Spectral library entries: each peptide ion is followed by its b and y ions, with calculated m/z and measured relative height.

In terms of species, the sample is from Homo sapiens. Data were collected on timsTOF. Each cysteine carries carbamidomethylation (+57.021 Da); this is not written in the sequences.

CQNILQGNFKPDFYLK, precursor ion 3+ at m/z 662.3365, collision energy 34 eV
  260.197 (35) = y2
  289.096 (32) = b2
  391.708 (43) = y6^2+
  403.139 (41) = b3
  423.260 (68) = y3
  516.224 (85) = b4
  529.289 (65) = y8^2+
  570.329 (71) = y4
  586.311 (61) = y9^2+
  614.822 (68) = y10^2+
  629.308 (28) = b5
  678.851 (86) = y11^2+
  685.356 (25) = y5
  708.340 (61) = b12^2+
  735.393 (69) = y12^2+
  757.366 (45) = b6
  782.408 (59) = y6
  791.935 (56) = y13^2+
  814.388 (15) = b7
  848.956 (100) = y14^2+
  910.503 (64) = y7
  912.986 (34) = y15^2+
  928.431 (41) = b8
  1057.572 (46) = y8
  1075.499 (28) = b9
  1171.615 (58) = y9
  1228.636 (26) = y10

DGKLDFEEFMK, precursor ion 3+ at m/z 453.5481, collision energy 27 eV
  278.153 (51) = y2
  414.235 (39) = b4
  425.222 (43) = y3
  529.262 (100) = b5
  554.264 (83) = y4
  622.305 (61) = y10^2+
  676.330 (28) = b6
  683.307 (79) = y5
  805.373 (31) = b7
  830.375 (30) = y6
  934.415 (22) = b8
  945.402 (31) = y7
  1058.486 (23) = y8

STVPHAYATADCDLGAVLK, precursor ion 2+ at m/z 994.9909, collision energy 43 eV
  487.324 (88) = y5
  593.304 (90) = b6
  875.466 (37) = y8
  928.452 (90) = b9
  1162.577 (40) = y11
  1233.614 (100) = y12

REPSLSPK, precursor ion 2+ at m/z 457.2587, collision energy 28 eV
  244.166 (56) = y2
  286.151 (25) = b2
  331.198 (21) = y3
  383.204 (24) = b3
  444.282 (32) = y4
  470.236 (52) = b4
  531.314 (28) = y5
  583.320 (80) = b5
  628.366 (19) = y6
  670.352 (100) = b6
  757.409 (20) = y7
  767.405 (17) = b7

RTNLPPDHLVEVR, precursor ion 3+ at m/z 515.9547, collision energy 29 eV
  372.199 (71) = b3
  376.724 (65) = y6^2+
  403.230 (73) = y3
  485.283 (100) = b4
  502.298 (31) = y4
  522.783 (76) = b9^2+
  531.291 (60) = y9^2+
  615.382 (31) = y5
  686.373 (72) = b12^2+
  695.378 (19) = y12^2+
  794.416 (33) = b7
  867.468 (52) = y7
  931.474 (38) = b8
  964.521 (34) = y8
  1044.558 (16) = b9
  1288.701 (20) = y11

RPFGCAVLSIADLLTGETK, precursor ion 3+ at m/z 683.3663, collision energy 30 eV
  434.225 (100) = y4
  451.239 (95) = b8^2+
  494.755 (79) = b9^2+
  535.272 (52) = y5
  574.314 (65) = y11^2+
  586.816 (97) = b11^2+
  630.856 (61) = y12^2+
  648.356 (54) = y6
  689.319 (35) = b6
  700.871 (70) = b13^2+
  761.440 (24) = y7
  788.387 (36) = b7
  876.467 (22) = y8
  901.471 (51) = b8
  947.504 (73) = y9
  951.493 (30) = b18^2+
  988.503 (58) = b9
  1060.589 (41) = y10
  1147.620 (39) = y11
  1260.705 (70) = y12

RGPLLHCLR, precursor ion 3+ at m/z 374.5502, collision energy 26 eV
  311.183 (52) = b3
  349.692 (61) = y5^2+
  417.724 (88) = b7^2+
  424.267 (65) = b4
  448.234 (100) = y3
  537.351 (41) = b5
  585.293 (42) = y4
  674.410 (93) = b6
  698.377 (23) = y5
  811.461 (28) = y6

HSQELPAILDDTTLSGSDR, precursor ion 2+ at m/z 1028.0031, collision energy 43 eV
  225.098 (70) = b2
  353.157 (65) = b3
  482.199 (66) = b4
  595.283 (93) = b5
  763.373 (36) = b7
  836.411 (42) = y8
  876.457 (38) = b8
  1219.595 (100) = b11
  1320.643 (29) = b12
  1363.670 (49) = y13